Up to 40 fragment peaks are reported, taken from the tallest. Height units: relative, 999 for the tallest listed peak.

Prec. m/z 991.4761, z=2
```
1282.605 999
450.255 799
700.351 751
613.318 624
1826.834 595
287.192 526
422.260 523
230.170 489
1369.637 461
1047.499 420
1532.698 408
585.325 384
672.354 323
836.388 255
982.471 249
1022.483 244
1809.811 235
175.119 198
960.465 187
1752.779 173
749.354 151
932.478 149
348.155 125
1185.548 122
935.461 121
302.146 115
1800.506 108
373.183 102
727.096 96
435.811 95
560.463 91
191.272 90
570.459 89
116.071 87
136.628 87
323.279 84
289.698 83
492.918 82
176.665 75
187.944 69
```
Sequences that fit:
1. (+229.16)-GYYSPYSVSGSGSAAGSR 0.99
Share of listed intensity explained: 80%; Backbone bonds with an ion: 10 of 17; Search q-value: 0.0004; Source protein: Plectin (PLEC, A0A8P0N4L2); Neutral mass: 1980.938 Da; Residues whose order the peaks leave open: G10-S17
Labelled peaks: 175.119: y1, 230.170: whole tag, 287.192: b1, 302.146: y3-NH3, 348.155: internal-YSP, 373.183: y4-NH3, 422.260: a2, 450.255: b2, 585.325: a3, 613.318: b3, 672.354: a4, 700.351: b4, 749.354: y9, 836.388: y10, 932.478: a6, 935.461: y11, 960.465: b6, 982.471: parent-H2O++, 1022.483: y12, 1047.499: b7, 1185.548: y13, 1282.605: y14, 1369.637: y15, 1532.698: y16

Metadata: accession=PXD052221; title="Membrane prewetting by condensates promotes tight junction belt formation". Source species: Canis lupus familiaris. Conditions of this sample: strain: MDCK-II. The proteins underwent trypsin digestion. Data acquired on Orbitrap Fusion Lumos.